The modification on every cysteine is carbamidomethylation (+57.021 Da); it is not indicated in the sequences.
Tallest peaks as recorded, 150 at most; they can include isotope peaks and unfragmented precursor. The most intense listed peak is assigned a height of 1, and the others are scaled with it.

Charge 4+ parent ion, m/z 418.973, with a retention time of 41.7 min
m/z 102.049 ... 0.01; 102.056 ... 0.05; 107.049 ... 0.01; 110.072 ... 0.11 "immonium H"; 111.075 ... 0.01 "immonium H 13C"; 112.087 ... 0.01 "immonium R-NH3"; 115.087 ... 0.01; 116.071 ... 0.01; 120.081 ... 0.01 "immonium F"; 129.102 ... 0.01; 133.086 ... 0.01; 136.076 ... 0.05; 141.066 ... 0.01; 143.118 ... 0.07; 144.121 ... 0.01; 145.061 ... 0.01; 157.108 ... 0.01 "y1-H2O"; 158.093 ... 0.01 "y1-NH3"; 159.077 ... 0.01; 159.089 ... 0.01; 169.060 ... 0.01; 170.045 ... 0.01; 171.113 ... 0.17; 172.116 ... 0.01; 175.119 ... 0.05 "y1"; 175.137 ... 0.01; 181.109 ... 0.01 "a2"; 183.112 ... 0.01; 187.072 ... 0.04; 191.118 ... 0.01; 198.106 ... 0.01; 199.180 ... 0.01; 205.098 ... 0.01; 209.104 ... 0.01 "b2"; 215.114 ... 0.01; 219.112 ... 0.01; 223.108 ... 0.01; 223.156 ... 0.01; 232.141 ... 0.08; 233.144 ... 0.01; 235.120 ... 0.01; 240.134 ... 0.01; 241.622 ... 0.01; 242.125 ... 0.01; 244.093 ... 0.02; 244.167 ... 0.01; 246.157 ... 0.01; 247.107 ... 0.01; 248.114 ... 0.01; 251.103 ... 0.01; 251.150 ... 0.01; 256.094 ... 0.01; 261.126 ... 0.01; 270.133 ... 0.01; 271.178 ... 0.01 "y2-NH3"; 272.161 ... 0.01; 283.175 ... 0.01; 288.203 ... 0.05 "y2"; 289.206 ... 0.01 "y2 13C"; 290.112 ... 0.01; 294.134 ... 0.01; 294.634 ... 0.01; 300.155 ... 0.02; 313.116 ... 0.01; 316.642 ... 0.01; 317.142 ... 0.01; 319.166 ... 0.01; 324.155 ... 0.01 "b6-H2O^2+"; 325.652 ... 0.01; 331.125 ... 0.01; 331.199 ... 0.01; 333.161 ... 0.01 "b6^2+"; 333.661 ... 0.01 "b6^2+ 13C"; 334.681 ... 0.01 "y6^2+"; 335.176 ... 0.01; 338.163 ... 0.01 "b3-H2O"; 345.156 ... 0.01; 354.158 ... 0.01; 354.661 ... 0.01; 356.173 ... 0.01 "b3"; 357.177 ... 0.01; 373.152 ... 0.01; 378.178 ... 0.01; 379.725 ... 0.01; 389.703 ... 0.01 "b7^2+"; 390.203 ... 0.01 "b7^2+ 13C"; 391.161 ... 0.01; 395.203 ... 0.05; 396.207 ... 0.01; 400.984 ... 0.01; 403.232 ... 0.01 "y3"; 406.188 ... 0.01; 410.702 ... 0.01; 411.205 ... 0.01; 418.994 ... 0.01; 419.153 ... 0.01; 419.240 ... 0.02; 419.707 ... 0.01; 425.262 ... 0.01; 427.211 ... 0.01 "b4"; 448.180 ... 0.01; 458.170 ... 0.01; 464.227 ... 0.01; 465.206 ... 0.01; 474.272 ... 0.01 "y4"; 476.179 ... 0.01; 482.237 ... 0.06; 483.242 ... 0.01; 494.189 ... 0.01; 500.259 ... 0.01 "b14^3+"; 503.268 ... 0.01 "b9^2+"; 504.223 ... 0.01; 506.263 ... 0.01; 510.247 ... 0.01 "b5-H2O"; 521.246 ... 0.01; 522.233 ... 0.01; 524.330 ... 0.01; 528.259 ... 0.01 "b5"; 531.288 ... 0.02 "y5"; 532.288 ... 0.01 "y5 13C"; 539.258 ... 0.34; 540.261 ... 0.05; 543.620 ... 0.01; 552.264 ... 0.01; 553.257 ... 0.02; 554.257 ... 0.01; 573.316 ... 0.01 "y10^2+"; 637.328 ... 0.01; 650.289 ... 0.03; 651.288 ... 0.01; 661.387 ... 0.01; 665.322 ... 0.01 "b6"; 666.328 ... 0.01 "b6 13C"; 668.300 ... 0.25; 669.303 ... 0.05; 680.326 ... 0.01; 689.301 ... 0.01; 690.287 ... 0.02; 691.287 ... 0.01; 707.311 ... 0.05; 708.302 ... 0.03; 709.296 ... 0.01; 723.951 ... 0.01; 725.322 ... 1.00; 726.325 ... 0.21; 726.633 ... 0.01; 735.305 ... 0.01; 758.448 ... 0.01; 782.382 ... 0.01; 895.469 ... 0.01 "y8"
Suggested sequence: HAFATHLLNHGADLR (highly likely)
Modifications: none; Calculated mass: 1671.8594 Da; Intensity explained: 11%; Bond coverage: 12 of 14; Measured neutral mass: 1671.863 Da; Stretches of unproven order: H1-A2, L8-N9

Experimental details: Proteins were cut into peptides with trypsin. Measured on Q Exactive HF (HCD).